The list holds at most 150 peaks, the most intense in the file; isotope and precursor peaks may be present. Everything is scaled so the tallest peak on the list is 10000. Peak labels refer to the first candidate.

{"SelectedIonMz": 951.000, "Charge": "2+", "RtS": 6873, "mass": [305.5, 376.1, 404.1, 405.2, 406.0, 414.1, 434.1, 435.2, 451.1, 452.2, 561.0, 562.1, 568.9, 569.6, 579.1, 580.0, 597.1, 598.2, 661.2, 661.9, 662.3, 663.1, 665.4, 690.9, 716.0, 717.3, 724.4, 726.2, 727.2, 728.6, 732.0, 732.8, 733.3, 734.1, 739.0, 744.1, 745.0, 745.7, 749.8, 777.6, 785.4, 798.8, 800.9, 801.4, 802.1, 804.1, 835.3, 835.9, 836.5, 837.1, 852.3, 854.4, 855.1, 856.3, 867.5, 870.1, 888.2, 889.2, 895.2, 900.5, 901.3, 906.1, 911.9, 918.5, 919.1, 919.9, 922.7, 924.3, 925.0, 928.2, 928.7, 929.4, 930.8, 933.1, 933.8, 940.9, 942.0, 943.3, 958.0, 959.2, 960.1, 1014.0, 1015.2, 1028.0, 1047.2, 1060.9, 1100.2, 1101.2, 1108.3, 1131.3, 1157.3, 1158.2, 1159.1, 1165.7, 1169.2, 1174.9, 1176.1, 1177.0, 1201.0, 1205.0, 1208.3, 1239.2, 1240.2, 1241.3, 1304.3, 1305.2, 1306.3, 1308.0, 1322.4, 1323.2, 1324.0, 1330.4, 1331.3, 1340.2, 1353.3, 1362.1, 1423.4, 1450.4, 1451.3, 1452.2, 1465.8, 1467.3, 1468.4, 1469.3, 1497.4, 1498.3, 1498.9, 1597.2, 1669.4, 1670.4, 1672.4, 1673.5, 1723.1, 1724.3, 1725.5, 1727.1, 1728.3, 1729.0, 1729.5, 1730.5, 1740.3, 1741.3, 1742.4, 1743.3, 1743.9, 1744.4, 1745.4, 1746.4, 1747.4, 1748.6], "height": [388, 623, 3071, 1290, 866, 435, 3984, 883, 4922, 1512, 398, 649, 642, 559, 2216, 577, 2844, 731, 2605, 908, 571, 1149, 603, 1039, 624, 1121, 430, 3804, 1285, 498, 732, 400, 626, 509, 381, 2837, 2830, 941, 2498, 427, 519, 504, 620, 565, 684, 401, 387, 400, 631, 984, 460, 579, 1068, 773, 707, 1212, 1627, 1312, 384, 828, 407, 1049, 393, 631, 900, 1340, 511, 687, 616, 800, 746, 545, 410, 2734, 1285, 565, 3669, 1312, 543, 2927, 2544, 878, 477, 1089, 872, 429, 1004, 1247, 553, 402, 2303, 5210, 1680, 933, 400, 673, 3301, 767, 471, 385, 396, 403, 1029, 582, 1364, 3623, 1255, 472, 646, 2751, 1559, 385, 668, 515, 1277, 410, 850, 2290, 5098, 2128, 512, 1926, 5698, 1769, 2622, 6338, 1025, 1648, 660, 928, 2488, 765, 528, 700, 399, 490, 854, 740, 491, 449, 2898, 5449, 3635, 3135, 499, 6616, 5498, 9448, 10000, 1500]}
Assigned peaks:
* 434.1 = b1
* 435.2 = b1 13C
* 451.1 = y1
* 452.2 = y1 13C
* 562.1 = y2-NH3
* 579.1 = y2 or b2-H2O
* 597.1 = b2
* 598.2 = b2 13C
* 726.2 = y3
* 727.2 = y3 13C
* 744.1 = b3
* 855.1 = y4
* 870.1 = b5-H2O
* 888.2 = b5
* 924.3 = y5-H2O
* 942.0 = prec-H2O(2+)
* 959.2 = b6
* 1100.2 = y7
* 1157.3 = y8 or b8-H2O
* 1304.3 = y9 or b9-H2O
* 1322.4 = b9
* 1450.4 = b10
* 1467.3 = y10
Likeliest peptide: [+304.2071]-EYFGSASEFQK[+304.2071]
Match confidence: 99%
Alternative assignments: none
PTMs: a TMTpro tag on the N-terminus and a TMTpro tag on K11
Molecular formula: C75[13C]14H131N15[15N]4O26
Explained intensity: 21%
Cleavages seen: 10 of 10
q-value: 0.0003

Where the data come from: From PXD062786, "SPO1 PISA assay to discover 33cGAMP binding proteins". The origin of the sample is Bacillus phage SPO1. Protease used: trypsin. MS instrument: Orbitrap Eclipse | fragmentation: CID. Fragment tolerance: 0.5 m/z.